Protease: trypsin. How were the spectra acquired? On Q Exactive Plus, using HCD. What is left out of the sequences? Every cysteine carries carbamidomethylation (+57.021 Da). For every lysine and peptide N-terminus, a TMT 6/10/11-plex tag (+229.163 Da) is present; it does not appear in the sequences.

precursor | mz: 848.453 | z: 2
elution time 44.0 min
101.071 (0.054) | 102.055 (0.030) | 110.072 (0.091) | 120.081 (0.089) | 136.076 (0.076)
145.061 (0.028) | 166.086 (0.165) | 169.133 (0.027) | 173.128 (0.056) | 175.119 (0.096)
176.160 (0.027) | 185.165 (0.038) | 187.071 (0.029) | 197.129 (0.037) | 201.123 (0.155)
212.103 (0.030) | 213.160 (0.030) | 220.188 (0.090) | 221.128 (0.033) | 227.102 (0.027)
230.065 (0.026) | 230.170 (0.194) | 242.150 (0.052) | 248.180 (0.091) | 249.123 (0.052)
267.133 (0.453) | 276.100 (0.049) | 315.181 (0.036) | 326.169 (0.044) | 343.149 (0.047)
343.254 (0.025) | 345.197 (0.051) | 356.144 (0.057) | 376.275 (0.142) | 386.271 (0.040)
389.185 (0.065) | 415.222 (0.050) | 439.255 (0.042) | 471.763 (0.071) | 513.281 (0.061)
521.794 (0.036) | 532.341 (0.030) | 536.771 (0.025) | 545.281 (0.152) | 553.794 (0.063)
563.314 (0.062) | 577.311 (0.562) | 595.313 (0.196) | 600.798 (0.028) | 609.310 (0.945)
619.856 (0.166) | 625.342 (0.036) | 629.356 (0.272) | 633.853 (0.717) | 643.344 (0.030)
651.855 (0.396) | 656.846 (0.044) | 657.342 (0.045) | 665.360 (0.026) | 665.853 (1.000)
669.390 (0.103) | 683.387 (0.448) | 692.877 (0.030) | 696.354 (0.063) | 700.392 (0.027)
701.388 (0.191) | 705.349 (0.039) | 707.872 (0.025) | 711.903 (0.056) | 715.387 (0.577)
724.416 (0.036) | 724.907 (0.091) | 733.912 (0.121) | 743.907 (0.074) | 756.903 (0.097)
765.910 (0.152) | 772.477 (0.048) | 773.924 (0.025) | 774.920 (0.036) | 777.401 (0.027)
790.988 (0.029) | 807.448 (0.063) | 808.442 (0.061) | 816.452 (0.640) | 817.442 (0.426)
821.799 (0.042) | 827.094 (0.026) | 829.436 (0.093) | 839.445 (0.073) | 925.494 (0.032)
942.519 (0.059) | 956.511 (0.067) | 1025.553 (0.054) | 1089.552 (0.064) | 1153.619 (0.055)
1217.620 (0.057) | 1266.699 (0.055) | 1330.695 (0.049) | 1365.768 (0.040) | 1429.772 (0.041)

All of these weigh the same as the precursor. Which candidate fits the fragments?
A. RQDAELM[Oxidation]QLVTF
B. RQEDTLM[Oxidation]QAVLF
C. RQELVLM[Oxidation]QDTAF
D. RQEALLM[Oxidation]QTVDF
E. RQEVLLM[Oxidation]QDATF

Best fit: A
b and y ions that find a matching peak: 17 for A, 3 for B, 3 for C, 3 for D and 6 for E.

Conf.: 99%
Assignments:
m/z 166.086: y1
m/z 267.133: y2
m/z 386.271: b1
m/z 629.356: b3
m/z 700.392: b4
m/z 829.436: b5
m/z 942.519: b6
m/z 471.763: b6²⁺
m/z 1089.552: b7
m/z 545.281: b7²⁺
m/z 1217.620: b8
m/z 609.310: b8²⁺
m/z 1330.695: b9
m/z 665.853: b9²⁺
m/z 1429.772: b10
m/z 715.387: b10²⁺
m/z 765.910: b11²⁺
m/z 249.123: y2-H2O
m/z 925.494: b6-NH3
m/z 1025.553: b7-CH4SO
m/z 536.771: b7-NH3²⁺
m/z 1153.619: b8-CH4SO
m/z 600.798: b8-NH3²⁺
m/z 1266.699: b9-CH4SO
m/z 656.846: b9-H2O²⁺
m/z 657.342: b9-NH3²⁺
m/z 1365.768: b10-CH4SO
m/z 756.903: b11-H2O²⁺
m/z 816.452: parent-CH4SO²⁺
m/z 839.445: parent-H2O²⁺
m/z 389.185: internal LM[Oxidation]Q
m/z 101.071: imm Q
m/z 102.055: imm E
m/z 120.081: imm F
m/z 230.170: intact tag